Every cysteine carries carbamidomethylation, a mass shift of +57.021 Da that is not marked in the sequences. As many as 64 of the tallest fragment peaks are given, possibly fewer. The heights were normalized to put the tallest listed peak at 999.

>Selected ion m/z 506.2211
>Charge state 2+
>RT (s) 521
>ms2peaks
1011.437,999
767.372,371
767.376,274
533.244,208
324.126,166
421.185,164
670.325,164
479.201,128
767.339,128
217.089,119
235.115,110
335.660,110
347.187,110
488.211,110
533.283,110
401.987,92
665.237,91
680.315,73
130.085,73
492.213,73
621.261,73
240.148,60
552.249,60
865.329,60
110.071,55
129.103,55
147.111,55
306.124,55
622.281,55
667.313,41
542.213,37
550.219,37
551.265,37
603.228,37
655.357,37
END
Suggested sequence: DEPHADAEK
Confidence: 99%
Monoisotopic mass: 1010.4305 Da
Precursor mass error: -2.8 ppm
Bond coverage: 5 of 8
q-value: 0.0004
Residues the ladder does not order: D1-E2, H4-A5, A7-E8
Peak labels: H immonium (110.071) | y1-H2O (129.103) | y1-NH3 (130.085) | y1 (147.111) | b6-H2O 2+ (324.126) | y6 2+ (335.660) | y3 (347.187) | b5 (550.219) | PHADAE internal (621.261) | y6 (670.325) | y7 (767.372) | b8 (865.329) | precursor (1011.437)

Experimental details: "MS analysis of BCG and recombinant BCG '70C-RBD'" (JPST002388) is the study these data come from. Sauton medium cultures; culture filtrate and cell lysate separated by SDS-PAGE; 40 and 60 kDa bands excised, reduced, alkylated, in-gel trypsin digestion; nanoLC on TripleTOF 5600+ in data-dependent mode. Experimental condition: organism: Mycobacterium bovis BCG; medium: Sauton medium; extract: SDS-PAGE gel band, in-gel trypsin digest. The peptides come from proteins digested with trypsin. Instrument for these spectra: TripleTOF 5600.